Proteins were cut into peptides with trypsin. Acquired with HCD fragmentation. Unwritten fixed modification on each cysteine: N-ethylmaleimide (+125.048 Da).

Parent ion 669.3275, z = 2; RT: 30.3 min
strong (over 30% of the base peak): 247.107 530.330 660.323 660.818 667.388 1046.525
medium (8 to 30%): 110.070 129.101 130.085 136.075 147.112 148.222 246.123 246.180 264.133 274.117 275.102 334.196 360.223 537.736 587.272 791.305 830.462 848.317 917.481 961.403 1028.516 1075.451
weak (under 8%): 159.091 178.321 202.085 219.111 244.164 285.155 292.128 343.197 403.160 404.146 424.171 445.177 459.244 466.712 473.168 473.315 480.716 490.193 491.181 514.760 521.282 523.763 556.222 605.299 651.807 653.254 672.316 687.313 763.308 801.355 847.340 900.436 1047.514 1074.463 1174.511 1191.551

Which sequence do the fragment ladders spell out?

The precursor sits at m/z 669.3275 with charge 2+, so the neutral mass is 1336.640 Da.

y ladder, read from the C-terminal end, beginning with water plus a proton (19.018):
y1 147.112: +128.094 = K
y2 246.180: +99.068 = V
y3 360.223: +114.043 = N
y4 473.315: +113.092 = L/I
y5 530.330: +57.015 = G
y6 667.388: +137.058 = H
y7 830.462: +163.074 = Y
y8 917.481: +87.019 = S
y9 1046.525: +129.044 = E
Remaining mass between the last y ion and MH+: 291.12 = maybe Q + Y; order not shown

b series from the N-terminal end, starting value H+ (1.007):
b2 292.128: +291.121 = maybe Q + Y; order not shown
b ion 1191.551: +899.423 = an unread stretch
Going from the last b ion to the whole peptide (MH+ minus water): 128.09 = K

Reading, N- to C-terminus: <291.121>ESYHGLNVK (unresolved stretches are given as masses). Mass does not tell L from I, so L stands for either.

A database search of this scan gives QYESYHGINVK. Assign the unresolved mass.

Gap 291.121 -> QY (291.122)
Its calculated mass is 1336.641 Da, and the precursor gives 1336.640.

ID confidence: very strong
Peak assignments: 110.070 = immonium H; 129.101 = y1-H2O; 130.085 = y1-NH3; 136.075 = immonium Y; 147.112 = y1; 246.180 = y2; 264.133 = a2; 274.117 = b2-H2O; 275.102 = b2-NH3; 285.155 = int. GIN; 292.128 = b2; 334.196 = y6^2+; 343.197 = y3-NH3; 360.223 = y3; 403.160 = b3-H2O; 404.146 = b3-NH3; 424.171 = b7-H2O^2+; 459.244 = y8^2+; 473.315 = y4; 480.716 = b8-H2O^2+; 490.193 = b4-H2O; 491.181 = b4-NH3; 514.760 = y9-H2O^2+; 523.763 = y9^2+; 530.330 = y5; 537.736 = b9-H2O^2+; 587.272 = b10-H2O^2+; 605.299 = y10^2+; 653.254 = b5-H2O; 660.323 = prec-H2O^2+; 660.818 = prec-NH3^2+; 667.388 = y6; 791.305 = b6-NH3; 830.462 = y7; 847.340 = b7-H2O; 848.317 = b7-NH3; 917.481 = y8; 961.403 = b8-NH3; 1028.516 = y9-H2O; 1046.525 = y9; 1074.463 = b9-H2O; 1075.451 = b9-NH3; 1174.511 = b10-NH3; 1191.551 = b10